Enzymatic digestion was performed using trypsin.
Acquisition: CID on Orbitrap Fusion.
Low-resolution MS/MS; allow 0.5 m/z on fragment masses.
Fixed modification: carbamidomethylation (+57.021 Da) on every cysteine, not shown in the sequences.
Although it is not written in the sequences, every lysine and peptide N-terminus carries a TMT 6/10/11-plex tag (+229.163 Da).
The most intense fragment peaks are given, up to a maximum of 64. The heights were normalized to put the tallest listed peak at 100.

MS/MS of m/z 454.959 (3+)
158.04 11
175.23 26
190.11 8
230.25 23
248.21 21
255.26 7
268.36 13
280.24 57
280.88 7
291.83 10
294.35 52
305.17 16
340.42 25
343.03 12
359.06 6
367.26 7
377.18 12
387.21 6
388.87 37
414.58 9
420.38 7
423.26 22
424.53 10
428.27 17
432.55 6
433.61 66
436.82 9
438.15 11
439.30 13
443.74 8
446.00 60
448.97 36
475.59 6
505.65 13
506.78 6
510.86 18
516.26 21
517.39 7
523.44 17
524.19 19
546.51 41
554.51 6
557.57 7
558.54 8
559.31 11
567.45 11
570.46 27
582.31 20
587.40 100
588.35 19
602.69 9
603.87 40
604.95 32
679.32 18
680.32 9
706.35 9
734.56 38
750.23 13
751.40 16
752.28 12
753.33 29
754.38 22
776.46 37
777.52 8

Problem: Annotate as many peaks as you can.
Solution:
158.04  y1-NH3
175.23  y1
255.26  y2-NH3
291.83  y6^2+
294.35  b1^2+
340.42  y7^2+
343.03  y3 or b2^2+
388.87  y8^2+
448.97  precursor-H2O^3+
475.59  b5^2+
510.86  b6^2+
546.51  b7^2+
582.31  y6
587.40  b1
588.35  b1 isotope
679.32  y7
680.32  y7 isotope
776.46  y8
777.52  y8 isotope

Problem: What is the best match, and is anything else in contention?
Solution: KPPPAAAPR (secure)

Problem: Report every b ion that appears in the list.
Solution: b1, b5, b6 and b7.

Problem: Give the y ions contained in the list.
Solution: y1, y6, y7 and y8.